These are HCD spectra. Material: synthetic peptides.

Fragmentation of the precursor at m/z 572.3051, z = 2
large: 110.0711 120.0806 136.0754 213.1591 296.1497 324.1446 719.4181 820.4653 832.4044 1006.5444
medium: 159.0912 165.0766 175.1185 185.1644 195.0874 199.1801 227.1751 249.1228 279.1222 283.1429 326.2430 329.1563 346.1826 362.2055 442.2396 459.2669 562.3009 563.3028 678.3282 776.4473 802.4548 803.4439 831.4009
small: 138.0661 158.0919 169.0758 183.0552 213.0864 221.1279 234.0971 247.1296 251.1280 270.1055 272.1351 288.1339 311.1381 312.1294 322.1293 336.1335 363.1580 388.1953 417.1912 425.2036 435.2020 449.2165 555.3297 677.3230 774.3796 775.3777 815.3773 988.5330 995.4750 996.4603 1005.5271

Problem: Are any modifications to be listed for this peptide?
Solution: Modifications to report: none.

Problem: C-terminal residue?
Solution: R = arginine.

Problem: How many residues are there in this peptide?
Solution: Residue count: 9.

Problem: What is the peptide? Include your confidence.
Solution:
1) HWTFLLGNR (confidence 0.99)

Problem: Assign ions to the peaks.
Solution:
110.0711,imm. H
820.4653,y7
296.1497,a2
1006.5444,y8
324.1446,b2
120.0806,imm. F
719.4181,y6
159.0912,imm. W
175.1185,y1
227.1751,int(LL)
563.3028,prec-H2O²⁺
199.1801,int(LL-CO)
459.2669,y4
249.1228,int(TF)
362.2055,int(TFL)
442.2396,y4-NH3
346.1826,y3
802.4548,y7-H2O
329.1563,y3-NH3
803.4439,y7-NH3
272.1351,y2-NH3
158.0919,y1-NH3
988.5330,y8-H2O
417.1912,int(WTF-H2O)
435.2020,int(WTF)
288.1339,int(WT)
221.1279,int(TF-CO)

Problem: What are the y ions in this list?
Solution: y1, y3, y4, y6, y7 and y8.

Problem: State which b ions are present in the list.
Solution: b2.

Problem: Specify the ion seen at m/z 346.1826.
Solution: The signal at m/z 346.1826 is annotated y3: the last 3 residues (GNR), charge 1+.

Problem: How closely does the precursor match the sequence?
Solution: From the calculated m/z, 572.3065, an error of -2.5 ppm follows.